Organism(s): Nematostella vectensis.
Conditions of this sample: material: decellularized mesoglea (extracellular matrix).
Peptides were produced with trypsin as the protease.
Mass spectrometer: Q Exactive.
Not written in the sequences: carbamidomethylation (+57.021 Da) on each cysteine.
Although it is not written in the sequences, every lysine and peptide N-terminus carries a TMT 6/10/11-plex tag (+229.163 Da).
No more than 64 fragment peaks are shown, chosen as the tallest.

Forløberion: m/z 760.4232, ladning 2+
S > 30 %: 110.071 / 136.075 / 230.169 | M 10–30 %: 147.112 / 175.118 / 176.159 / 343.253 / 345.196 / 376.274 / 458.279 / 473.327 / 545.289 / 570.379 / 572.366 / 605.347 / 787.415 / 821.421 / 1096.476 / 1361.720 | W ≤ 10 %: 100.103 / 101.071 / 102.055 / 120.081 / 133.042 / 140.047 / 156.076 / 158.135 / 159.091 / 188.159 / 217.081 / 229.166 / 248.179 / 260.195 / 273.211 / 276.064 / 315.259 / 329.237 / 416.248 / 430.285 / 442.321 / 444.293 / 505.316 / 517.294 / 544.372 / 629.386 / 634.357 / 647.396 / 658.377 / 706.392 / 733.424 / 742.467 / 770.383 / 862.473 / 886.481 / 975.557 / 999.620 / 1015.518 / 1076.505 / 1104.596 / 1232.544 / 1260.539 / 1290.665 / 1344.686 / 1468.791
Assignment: WEIEVEEK
Estimated probability: 0.99
Molecular formula: C64[13C]8H112N12[15N]2O21 | Theoretical neutral mass: 1518.8336 Da | Explained intensity: 35% | Cleavages seen: 7 of 7 | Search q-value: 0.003 | Protein's organism: Nematostella vectensis | Precursor neutral mass: 1518.832 Da | Specificity: one end was not made by the enzyme | Order not fixed by the main ion series: none
Fragment ions:
230.169,cleaved tag
376.274,y1
545.289,b2
787.415,b4
416.248,b1
634.357,y3
975.557,y6
658.377,b3
862.473,y5
159.091,immonium W
1104.596,y7
733.424,y4
505.316,y2
886.481,b5
1015.518,b6
517.294,a2
102.055,immonium E